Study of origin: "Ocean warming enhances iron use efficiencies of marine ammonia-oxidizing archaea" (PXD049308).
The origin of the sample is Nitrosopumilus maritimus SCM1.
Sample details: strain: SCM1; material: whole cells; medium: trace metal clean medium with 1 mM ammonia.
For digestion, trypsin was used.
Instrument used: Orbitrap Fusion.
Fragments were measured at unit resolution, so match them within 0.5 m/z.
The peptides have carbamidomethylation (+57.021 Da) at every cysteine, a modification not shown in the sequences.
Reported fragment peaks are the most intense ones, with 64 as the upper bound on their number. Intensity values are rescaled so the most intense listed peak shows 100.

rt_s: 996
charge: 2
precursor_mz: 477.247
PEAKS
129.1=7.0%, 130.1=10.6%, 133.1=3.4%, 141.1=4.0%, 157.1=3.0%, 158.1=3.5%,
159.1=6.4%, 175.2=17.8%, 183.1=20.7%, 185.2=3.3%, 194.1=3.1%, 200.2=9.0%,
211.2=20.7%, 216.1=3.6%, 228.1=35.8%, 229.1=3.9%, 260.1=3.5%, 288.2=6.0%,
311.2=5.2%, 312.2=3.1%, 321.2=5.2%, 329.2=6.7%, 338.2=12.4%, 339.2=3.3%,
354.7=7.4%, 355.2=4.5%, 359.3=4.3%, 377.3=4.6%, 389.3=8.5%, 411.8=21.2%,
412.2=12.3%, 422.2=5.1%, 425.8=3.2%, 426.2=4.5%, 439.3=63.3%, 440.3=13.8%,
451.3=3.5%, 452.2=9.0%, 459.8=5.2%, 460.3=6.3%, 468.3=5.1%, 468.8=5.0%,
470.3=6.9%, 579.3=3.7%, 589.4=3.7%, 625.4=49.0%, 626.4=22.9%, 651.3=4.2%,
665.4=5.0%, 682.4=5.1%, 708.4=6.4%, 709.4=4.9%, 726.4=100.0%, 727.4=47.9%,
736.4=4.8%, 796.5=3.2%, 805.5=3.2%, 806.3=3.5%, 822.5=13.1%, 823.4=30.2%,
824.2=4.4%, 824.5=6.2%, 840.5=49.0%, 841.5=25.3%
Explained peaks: 175.2 [y1], 338.2 [y2], 439.3 [y3], 625.4 [y4], 726.4 [y5], 840.5 [y6], 228.1 [b2], 329.2 [b3], 157.1 [y1-H2O], 158.1 [y1-NH3], 321.2 [y2-NH3], 422.2 [y3-NH3], 708.4 [y5-H2O], 822.5 [y6-H2O], 823.4 [y6-NH3], 411.8 [y6-H2O^2], 211.2 [b2-NH3], 311.2 [b3-H2O], 200.2 [a2], 159.1 [imm(W)], 440.3 [y3 M+1], 626.4 [y4 M+1], 727.4 [y5 M+1], 841.5 [y6 M+1]
Candidate: LNTWTYR
Posterior probability: 99%
Elemental formula: C44H64N12O12; Calculated monoisotopic mass: 952.4767 Da; Matched intensity: 72%; Cleavages seen: 6 of 6